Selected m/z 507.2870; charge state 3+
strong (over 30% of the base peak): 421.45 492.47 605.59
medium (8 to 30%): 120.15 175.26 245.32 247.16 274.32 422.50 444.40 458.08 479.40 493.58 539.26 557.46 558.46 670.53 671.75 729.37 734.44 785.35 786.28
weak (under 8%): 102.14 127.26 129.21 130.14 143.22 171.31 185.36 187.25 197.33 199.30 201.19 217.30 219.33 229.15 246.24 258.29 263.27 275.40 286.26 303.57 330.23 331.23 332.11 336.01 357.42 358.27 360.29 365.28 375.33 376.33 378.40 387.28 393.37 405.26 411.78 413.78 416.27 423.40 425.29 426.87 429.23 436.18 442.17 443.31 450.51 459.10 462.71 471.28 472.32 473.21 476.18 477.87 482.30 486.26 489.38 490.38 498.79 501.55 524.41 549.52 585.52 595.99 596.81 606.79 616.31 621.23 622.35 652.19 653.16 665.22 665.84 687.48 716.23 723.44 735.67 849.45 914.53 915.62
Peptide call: KVESLLDELAFVR picked at isotope +1 [0.90]
Modified residues: none | Share of listed intensity explained: 46% | Protein match: Alpha-internexin (Ina, P46660) | Position in protein: 216-228 | Taxon: Mus musculus | Observed mass: 1518.839 Da (M+1 peak) | Stretches of unproven order: K1-E3
Fragment matches: y1 175.26 | y2 274.32 | y3 421.45 | y4 492.47 | y5 605.59 | y6 734.44 | b3 357.42 | b4 444.40 | b5 557.46 | b6 670.53 | b8 914.53 | b8++ 458.08 | imm. F 120.15 | y3 isotope 422.50 | y4 isotope 493.58 | b5 isotope 558.46

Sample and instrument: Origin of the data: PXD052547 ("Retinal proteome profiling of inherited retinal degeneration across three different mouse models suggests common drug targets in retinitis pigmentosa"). Organism: Mus musculus. The proteins had been digested by trypsin. Spectra were acquired by HCD fragmentation; the instrument was Orbitrap Fusion Lumos. MS2 resolution: low (0.5 m/z tolerance).